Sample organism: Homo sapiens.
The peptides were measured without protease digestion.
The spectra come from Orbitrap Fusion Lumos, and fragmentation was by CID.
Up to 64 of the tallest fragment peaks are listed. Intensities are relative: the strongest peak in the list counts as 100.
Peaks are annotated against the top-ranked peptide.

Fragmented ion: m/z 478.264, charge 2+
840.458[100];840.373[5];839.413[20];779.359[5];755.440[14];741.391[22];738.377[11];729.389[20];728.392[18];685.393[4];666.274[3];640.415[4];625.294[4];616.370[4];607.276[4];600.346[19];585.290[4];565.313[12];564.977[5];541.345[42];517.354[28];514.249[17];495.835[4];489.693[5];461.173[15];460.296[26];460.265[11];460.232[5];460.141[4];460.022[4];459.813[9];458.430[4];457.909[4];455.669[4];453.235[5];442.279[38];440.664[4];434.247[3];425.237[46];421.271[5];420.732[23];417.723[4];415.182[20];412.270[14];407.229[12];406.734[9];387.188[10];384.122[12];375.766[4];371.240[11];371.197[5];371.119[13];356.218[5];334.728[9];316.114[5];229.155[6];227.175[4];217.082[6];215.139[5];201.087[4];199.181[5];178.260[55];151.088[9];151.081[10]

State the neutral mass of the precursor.
954.513 Da, i.e. (m/z − 1.00728) × 2.

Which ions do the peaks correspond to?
[(840.458, "b8"), (541.345, "y5"), (442.279, "y4"), (420.732, "b8^2"), (741.391, "b7"), (415.182, "b4"), (514.249, "b5"), (755.440, "y7"), (371.240, "y3"), (387.188, "a4"), (316.114, "b3"), (215.139, "y2"), (371.197, "b7^2"), (201.087, "b2"), (585.290, "b6"), (640.415, "y6")]

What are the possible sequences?
#1 AEDVVARVP (confidence 0.99)